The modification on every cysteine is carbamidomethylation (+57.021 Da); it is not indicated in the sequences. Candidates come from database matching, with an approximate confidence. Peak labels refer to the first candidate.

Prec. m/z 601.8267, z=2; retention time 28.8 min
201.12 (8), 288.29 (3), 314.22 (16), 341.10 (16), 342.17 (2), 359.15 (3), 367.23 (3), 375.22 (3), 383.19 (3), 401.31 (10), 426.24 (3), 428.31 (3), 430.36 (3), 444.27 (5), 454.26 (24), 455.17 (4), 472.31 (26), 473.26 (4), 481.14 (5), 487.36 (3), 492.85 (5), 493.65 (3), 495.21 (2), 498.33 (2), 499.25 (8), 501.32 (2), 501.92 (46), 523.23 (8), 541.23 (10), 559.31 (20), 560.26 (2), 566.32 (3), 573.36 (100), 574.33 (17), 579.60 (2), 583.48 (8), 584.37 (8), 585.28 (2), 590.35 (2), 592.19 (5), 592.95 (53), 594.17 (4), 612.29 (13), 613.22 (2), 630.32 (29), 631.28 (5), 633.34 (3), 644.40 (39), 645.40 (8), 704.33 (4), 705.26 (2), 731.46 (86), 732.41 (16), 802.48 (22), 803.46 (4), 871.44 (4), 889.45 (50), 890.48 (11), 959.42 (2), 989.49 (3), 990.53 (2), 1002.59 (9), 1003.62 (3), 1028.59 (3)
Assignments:
| m/z | ion |
|---|---|
| 288.29 | y2 |
| 375.22 | y3 |
| 573.36 | y5 |
| 644.40 | y6 |
| 731.46 | y7 |
| 802.48 | y8 |
| 889.45 | y9 |
| 1002.59 | y10 |
| 501.92 | y10^2+ |
| 566.32 | y11^2+ |
| 201.12 | b2 |
| 314.22 | b3 |
| 401.31 | b4 |
| 472.31 | b5 |
| 559.31 | b6 |
| 630.32 | b7 |
| 1028.59 | b11 |
| 871.44 | y9-H2O |
| 383.19 | b4-H2O |
| 454.26 | b5-H2O |
| 541.23 | b6-H2O |
| 612.29 | b7-H2O |
| 444.27 | a5 |
| 592.95 | p-H2O^2+ |
| 455.17 | b5-H2O iso1 |
| 473.26 | b5 iso1 |
| 560.26 | b6 iso1 |
| 574.33 | y5 iso1 |
| 613.22 | b7-H2O iso1 |
| 631.28 | b7 iso1 |
| 645.40 | y6 iso1 |
| 732.41 | y7 iso1 |
| 803.46 | y8 iso1 |
| 890.48 | y9 iso1 |
| 1003.62 | y10 iso1 |
Peptide matches: {"AEISASAPTSLR": 0.99}
Modifications: none | Error: +7.1 ppm | Explained intensity: 85% | Bond coverage: 10 of 11 | Specificity: one end was not made by the enzyme | Residues whose order the peaks leave open: P8-T9

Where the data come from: Conditions of this sample: run type: standard; material: synthetic tryptic peptide pool. Mass spectrometer Orbitrap Fusion ETD, fragmentation CID. Fragments were measured at unit resolution, so match them within 0.5 m/z. These are synthetic peptides, not a digest.